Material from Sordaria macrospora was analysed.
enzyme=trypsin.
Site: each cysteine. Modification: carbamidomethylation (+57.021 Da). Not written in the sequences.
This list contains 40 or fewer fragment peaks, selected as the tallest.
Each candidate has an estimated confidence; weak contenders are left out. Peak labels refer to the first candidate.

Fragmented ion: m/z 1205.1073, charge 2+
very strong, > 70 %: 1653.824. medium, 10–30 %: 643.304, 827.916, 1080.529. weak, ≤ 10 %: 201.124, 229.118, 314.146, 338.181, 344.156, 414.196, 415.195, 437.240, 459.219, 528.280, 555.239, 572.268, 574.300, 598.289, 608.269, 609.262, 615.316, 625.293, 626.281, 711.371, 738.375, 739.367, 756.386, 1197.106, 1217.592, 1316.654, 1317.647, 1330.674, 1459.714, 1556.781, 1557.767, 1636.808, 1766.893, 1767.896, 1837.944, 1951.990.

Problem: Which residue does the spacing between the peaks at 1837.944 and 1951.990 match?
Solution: The match is asparagine (N): gap 114.046, residue mass 114.043.

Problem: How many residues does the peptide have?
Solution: It contains 21 residues.

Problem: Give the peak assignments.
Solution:
a2	201.124
b2	229.118
int. QNA	314.146
y2	338.181
int. TQN	344.156
int. TQNA	415.195
int. IPPE	437.240
b5-NH3	555.239
b5	572.268
int. PPELH	574.300
b6-H2O	625.293
b6-NH3	626.281
b6	643.304
b7-H2O	738.375
b7-NH3	739.367
b7	756.386
y9	1080.529
y10	1217.592
y11	1330.674
y12	1459.714
y13	1556.781
y14-NH3	1636.808
y14	1653.824
y15	1766.893
y15 13C	1767.896
y16	1837.944
y17	1951.990

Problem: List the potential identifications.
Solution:
* DITQNAIPPELHPSNTTIEYR, 0.99

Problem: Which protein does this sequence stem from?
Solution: Protein transport protein SEC23 (SMACR_04008, A0A8S8ZPE0), residues 101 to 121.

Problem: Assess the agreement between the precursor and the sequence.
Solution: The calculated m/z equals 1205.1059; accordingly, the error equals +1.2 ppm.

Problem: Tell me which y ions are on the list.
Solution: y2, y9, y10, y11, y12, y13, y14, y15, y16 and y17.